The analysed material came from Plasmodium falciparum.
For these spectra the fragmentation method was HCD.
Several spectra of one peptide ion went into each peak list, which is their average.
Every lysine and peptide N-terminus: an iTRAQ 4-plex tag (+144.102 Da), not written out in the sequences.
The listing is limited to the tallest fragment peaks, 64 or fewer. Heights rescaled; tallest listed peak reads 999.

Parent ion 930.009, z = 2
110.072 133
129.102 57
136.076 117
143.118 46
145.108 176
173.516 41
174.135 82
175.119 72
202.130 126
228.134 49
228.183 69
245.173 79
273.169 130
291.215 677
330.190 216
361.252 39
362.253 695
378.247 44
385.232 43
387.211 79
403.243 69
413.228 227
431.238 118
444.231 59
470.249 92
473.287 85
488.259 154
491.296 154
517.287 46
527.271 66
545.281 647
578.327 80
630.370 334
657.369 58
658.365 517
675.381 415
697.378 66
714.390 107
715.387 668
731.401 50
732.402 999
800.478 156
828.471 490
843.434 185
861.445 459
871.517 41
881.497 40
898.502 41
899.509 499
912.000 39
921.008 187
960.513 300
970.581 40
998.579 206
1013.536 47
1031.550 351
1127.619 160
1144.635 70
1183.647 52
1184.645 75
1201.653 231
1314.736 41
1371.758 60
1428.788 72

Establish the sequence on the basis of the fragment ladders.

Precursor (2+) at m/z 930.009: neutral mass 1858.003 Da.

y series, C-terminal end first, starting from the mass of water plus a proton (19.018):
y1 291.215: +272.197 = K(+144.10)
y2 362.253: +71.038 = A
y3 491.296: +129.043 = E
y4 578.327: +87.031 = S
y5 675.381: +97.054 = P
y6 732.402: +57.021 = G
y7 861.445: +129.043 = E
y8 960.513: +99.068 = V
y9 1031.550: +71.037 = A
y10 1144.635: +113.085 = L/I
y11 1201.653: +57.018 = G
y12 1314.736: +113.083 = L/I
y13 1371.758: +57.022 = G
y14 1428.788: +57.030 = G
Final y -> MH+: 430.22 = a gap, left open

b series, read from the N-terminus, beginning at a proton (1.007):
b1 202.130: +201.123 = G with the terminal +144.10
b2 273.169: +71.039 = A
b3 330.190: +57.021 = G
b4 431.238: +101.048 = T
b5 488.259: +57.021 = G
b6 545.281: +57.022 = G
b7 658.365: +113.084 = L/I
b8 715.387: +57.022 = G
b9 828.471: +113.084 = L/I
b10 899.509: +71.038 = A
b11 998.579: +99.070 = V
b12 1127.619: +129.040 = E
b13 1184.645: +57.026 = G

Peptide: GAGTGGLGLAVEGPSEAK | calculated mass: 1858.004 Da. These steps cannot tell L from I.

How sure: 99%
Annotated peaks: 145.108 = whole tag; 174.135 = a1; 202.130 = b1; 228.134 = int(GGL); 245.173 = a2; 273.169 = b2; 291.215 = y1; 330.190 = b3; 362.253 = y2; 403.243 = a4; 413.228 = b4-H2O; 431.238 = b4; 470.249 = b5-H2O; 473.287 = y3-H2O; 488.259 = b5; 491.296 = y3; 517.287 = a6; 527.271 = b6-H2O; 545.281 = b6; 578.327 = y4; 630.370 = a7; 657.369 = y5-H2O; 658.365 = b7; 675.381 = y5; 697.378 = b8-H2O; 714.390 = y6-H2O; 715.387 = b8; 732.402 = y6; 800.478 = a9; 828.471 = b9; 843.434 = y7-H2O; 861.445 = y7; 871.517 = a10; 881.497 = b10-H2O; 899.509 = b10; 921.008 = p-H2O^2+; 960.513 = y8; 970.581 = a11; 998.579 = b11; 1013.536 = y9-H2O; 1031.550 = y9; 1127.619 = b12; 1144.635 = y10; 1183.647 = y11-H2O; 1184.645 = b13; 1201.653 = y11; 1314.736 = y12; 1371.758 = y13; 1428.788 = y14